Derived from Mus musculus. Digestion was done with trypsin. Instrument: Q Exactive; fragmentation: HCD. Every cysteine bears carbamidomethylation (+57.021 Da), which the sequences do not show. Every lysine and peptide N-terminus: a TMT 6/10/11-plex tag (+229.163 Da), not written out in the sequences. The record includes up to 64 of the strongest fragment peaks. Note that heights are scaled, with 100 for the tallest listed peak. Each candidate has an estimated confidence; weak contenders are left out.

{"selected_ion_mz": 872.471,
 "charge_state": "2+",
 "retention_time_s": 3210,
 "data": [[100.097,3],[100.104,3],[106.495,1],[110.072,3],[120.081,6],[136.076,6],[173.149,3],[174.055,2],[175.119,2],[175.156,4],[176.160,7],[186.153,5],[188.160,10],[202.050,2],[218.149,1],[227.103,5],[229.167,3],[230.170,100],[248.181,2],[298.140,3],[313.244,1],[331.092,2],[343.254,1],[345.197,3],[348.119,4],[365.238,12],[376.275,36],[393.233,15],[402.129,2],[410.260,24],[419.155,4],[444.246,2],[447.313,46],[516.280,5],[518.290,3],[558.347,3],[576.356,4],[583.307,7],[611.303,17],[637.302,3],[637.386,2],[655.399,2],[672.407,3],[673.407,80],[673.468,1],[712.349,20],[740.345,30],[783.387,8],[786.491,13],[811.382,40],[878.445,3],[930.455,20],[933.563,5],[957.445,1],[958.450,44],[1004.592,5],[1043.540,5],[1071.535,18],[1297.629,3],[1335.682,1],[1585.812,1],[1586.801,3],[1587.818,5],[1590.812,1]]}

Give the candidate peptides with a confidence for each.
YW(+31.99)EAFLPEAK
Match confidence: fairly high

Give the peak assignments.
230.170 = cleaved tag | 673.407 = y4 | 447.313 = y2 | 958.450 = b5 | 811.382 = b4 | 376.275 = y1 | 740.345 = b3 | 712.349 = a3 | 930.455 = a5 | 1071.535 = b6 | 611.303 = b2 | 393.233 = b1 | 786.491 = y5 | 365.238 = a1 | 783.387 = a4 | 583.307 = a2 | 120.081 = imm(F) | 136.076 = imm(Y) | 227.103 = internal PE | 1004.592 = y7 | 933.563 = y6 | 1043.540 = a6 | 576.356 = y3 | 419.155 = internal W(+31.99)EA | 348.119 = internal W(+31.99)E | 298.140 = internal PEA | 1297.629 = b8 | 558.347 = y3-H2O | 655.399 = y4-H2O

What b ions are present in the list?
b1, b2, b3, b4, b5, b6 and b8.

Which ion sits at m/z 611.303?
The peak at m/z 611.303 is the ion b2, which here means the first 2 residues (YW), charge 1+.